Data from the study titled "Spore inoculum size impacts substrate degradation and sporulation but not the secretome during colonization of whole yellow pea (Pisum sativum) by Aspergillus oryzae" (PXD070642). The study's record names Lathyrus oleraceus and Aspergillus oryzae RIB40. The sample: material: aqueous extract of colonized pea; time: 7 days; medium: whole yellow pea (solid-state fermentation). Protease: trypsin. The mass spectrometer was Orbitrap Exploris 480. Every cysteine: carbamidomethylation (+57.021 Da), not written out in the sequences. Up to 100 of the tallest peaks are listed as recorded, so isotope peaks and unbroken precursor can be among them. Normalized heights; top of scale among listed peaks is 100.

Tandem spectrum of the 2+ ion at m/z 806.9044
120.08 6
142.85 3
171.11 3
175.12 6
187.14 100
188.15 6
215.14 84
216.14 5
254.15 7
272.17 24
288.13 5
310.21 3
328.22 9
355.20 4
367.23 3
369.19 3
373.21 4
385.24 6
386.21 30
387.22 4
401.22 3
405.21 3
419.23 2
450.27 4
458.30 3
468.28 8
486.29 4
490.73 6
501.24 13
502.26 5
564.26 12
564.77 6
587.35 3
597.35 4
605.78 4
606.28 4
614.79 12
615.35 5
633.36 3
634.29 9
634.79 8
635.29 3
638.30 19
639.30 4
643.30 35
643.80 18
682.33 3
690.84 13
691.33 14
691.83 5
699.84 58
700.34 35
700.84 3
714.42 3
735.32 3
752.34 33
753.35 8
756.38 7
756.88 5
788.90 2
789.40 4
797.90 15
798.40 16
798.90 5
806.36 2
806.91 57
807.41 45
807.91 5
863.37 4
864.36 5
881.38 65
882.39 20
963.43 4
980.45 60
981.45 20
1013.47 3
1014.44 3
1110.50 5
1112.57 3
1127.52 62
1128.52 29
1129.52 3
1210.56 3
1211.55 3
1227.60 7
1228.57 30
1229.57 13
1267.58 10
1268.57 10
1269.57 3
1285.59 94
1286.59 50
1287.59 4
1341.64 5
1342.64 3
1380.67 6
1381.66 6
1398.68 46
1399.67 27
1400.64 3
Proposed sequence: TLLGTFVENHDNPR [99%]
Mods: none
Elemental formula: C70H109N21O23
Precursor mass error: -3.9 ppm
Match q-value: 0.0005
Termini: one end was not made by the enzyme
Matched peaks: 120.08: Imm-F, 171.11: internal-LG, 175.12: y1, 187.14: a2, 188.15: a2 iso1, 215.14: b2, 216.14: b2 iso1, 272.17: y2, 310.21: b3-18, 328.22: b3, 367.23: b4-18, 369.19: y3-17, 385.24: b4, 386.21: y3, 387.22: y3 iso1, 405.21: internal-GTFV, 419.23: internal-LGTF, 458.30: a5, 468.28: b5-18, 486.29: b5, 490.73: y8^2, 501.24: y4, 564.26: y9^2, 564.77: y9^2 iso1, 606.28: y10-17^2, 614.79: y10^2, 615.35: b6-18, 633.36: b6, 634.29: y11-18^2, 634.79: y11-18^2 iso1, 635.29: y11-18^2 iso2, 638.30: y5, 639.30: y5 iso1, 643.30: y11^2, 643.80: y11^2 iso1, 690.84: y12-18^2, 691.33: y12-17^2, 691.83: y12-17^2 iso1, 699.84: y12^2, 700.34: y12^2 iso1, 700.84: y12^2 iso2, 714.42: b7-18, 735.32: y6-17, 752.34: y6, 753.35: y6 iso1, 756.38: y13^2, 756.88: y13^2 iso1, 797.90: parent-18^2, 798.40: parent-18^2 iso1, 798.90: parent-18^2 iso2, 806.91: parent^2, 807.41: parent^2 iso1, 807.91: parent^2 iso2, 863.37: y7-18, 864.36: y7-17, 881.38: y7, 882.39: y7 iso1, 963.43: y8-17, 980.45: y8, 981.45: y8 iso1, 1110.50: y9-17, 1112.57: b10, 1127.52: y9, 1128.52: y9 iso1, 1129.52: y9 iso2, 1227.60: b11, 1228.57: y10, 1229.57: y10 iso1, 1267.58: y11-18, 1268.57: y11-17, 1269.57: y11-17 iso1, 1285.59: y11, 1286.59: y11 iso1, 1287.59: y11 iso2, 1341.64: b12, 1342.64: b12 iso1, 1380.67: y12-18, 1381.66: y12-17, 1398.68: y12, 1399.67: y12 iso1